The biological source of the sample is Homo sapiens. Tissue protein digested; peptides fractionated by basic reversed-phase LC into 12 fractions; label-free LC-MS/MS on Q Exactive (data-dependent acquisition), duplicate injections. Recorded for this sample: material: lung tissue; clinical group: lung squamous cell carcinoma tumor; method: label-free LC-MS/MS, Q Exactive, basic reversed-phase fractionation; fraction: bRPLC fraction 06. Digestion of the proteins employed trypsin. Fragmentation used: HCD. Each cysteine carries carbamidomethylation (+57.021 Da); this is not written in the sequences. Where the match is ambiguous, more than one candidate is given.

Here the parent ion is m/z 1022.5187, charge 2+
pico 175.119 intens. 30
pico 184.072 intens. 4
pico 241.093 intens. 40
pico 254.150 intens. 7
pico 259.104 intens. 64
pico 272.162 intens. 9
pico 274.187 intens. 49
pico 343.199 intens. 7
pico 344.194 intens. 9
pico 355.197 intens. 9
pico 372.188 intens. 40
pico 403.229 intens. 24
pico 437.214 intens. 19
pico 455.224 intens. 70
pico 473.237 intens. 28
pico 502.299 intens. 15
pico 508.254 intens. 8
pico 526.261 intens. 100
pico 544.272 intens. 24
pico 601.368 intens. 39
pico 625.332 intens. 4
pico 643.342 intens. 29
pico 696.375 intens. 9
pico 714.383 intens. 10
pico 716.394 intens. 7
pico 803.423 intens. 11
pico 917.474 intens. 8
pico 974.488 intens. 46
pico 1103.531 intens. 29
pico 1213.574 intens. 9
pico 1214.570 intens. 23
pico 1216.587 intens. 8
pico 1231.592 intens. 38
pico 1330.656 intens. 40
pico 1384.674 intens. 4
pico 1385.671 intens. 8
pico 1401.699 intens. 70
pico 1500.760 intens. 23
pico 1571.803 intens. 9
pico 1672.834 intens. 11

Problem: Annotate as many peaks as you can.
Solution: y1 +R at 175.119 | y2 +V at 274.187 | y3 +E at 403.229 | y4 +V at 502.299 | y5 +V at 601.368 | y6 +D at 716.394 | y7 +S at 803.423 | y8 +N at 917.474 | y9 +G at 974.488 | y10 +E at 1103.531 | y11 +Q at 1231.592 | y12 +V at 1330.656 | y13 +A at 1401.699 | y14 +V at 1500.760 | y15 +A at 1571.803 | y16 +T at 1672.834 | b3 +(+43.01)-GTG at 259.104 | b4 +L at 372.188 | b5 +T at 473.237 | b6 +A at 544.272 | b7 +V at 643.342 | b8 +A at 714.383 | y11-H2O at 1213.574 | y11-NH3 at 1214.570 | y13-NH3 at 1384.674 | b2-H2O at 184.072 | b3-H2O at 241.093 | b5-H2O at 455.224 | b6-H2O at 526.261 | b7-H2O at 625.332 | b8-H2O at 696.375 | a4 at 344.194 | int(TGL-H2O) at 254.150 | int(TGL) at 272.162 | int(GLTA) at 343.199

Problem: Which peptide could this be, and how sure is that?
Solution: (+43.01)-GTGLTAVAVQEGNSDVVEVR
Estimated probability: 0.99

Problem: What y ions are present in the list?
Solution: y1, y2, y3, y4, y5, y6, y7, y8, y9, y10, y11, y12, y13, y14, y15 and y16.